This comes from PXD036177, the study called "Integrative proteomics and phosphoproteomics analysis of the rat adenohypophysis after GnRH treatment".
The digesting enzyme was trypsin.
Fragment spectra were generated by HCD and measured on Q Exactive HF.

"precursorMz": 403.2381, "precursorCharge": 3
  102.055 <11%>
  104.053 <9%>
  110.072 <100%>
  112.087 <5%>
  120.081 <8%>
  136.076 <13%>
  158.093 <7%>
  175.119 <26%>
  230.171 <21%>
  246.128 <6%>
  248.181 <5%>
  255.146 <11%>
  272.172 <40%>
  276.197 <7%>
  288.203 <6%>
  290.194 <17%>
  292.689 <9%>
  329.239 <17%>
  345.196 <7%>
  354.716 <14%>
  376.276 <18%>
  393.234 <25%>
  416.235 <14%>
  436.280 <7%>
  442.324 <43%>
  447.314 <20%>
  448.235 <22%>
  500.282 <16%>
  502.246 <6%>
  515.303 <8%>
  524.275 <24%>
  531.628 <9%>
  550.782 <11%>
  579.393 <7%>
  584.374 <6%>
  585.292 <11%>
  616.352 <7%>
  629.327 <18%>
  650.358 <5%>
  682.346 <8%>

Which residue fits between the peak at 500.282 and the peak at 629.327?
The gap comes to 129.045. The residue that fits is glutamate (E), residue mass 129.043.

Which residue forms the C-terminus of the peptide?
Arginine (R).

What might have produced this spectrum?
{"[TMT6plex]-VLHEVEPR": 0.99}

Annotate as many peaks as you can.
110.072: immonium H, 442.324: b2, 272.172: y2, 175.119: y1, 230.171: cleaved tag, 629.327: y5, 329.239: b1, 290.194: b3^2+, 500.282: y4, 354.716: b4^2+, 255.146: y2-NH3, 102.055: immonium E, 158.093: y1-NH3, 112.087: immonium R-NH3

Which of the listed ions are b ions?
b1, b2, b3 and b4.

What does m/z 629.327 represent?
m/z: 629.327 | Ion: y5 | Description: the last 5 residues (EVEPR), charge 1+

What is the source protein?
DNA repair endonuclease XPF (Ercc4, D3ZT95), residues 570 to 577 (not unique: other genes encoding it, 2).